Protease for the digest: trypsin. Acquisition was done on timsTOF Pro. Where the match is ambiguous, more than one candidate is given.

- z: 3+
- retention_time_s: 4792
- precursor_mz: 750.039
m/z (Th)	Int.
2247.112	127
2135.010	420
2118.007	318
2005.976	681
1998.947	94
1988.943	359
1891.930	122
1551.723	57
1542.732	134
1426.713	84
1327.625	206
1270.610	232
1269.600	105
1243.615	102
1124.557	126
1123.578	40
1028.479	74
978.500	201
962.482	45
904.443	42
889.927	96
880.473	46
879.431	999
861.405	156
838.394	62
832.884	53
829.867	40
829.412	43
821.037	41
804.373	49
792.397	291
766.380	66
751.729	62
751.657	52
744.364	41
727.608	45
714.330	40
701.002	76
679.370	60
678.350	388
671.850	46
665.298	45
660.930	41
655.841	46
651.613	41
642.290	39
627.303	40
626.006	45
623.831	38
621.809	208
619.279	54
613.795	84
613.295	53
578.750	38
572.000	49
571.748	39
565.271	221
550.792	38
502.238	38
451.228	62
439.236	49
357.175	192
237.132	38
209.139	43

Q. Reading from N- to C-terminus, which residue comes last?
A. Arginine, R.

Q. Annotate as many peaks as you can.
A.
451.228: y_3 +FER
565.271: y_4 +N
678.350: y_5 +L
792.397: y_6 +N
879.431: y_7 +S
978.500: y_8 +V
1327.625: y_11 +SDF
1426.713: y_12 +V
889.927: y_15^2 +SQH
1891.930: y_16 +L
2005.976: y_17 +N
2135.010: y_18 +E
357.175: b_3 +IEN
1270.610: b_11
1988.943: y_17-NH3
2118.007: y_18-NH3
904.443: b_8-NH3
627.303: b_11-NH3^2
1028.479: b_18-H2O^2
744.364: prec-NH3^3
1124.557: prec^2
209.139: internal HV-CO
237.132: internal HV

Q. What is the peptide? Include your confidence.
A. IENLSQHVSDFVSNLNFER
ID confidence: high, 99%

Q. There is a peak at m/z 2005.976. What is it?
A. The annotation at m/z 2005.976 is y_17, which stands for the last 17 residues (NLSQHVSDFVSNLNFER), charge 1+.

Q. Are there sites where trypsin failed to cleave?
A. Count: 0.

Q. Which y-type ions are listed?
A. y3, y4, y5, y6, y7, y8, y11, y12, y15, y16, y17 and y18.

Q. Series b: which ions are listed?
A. b3 and b11.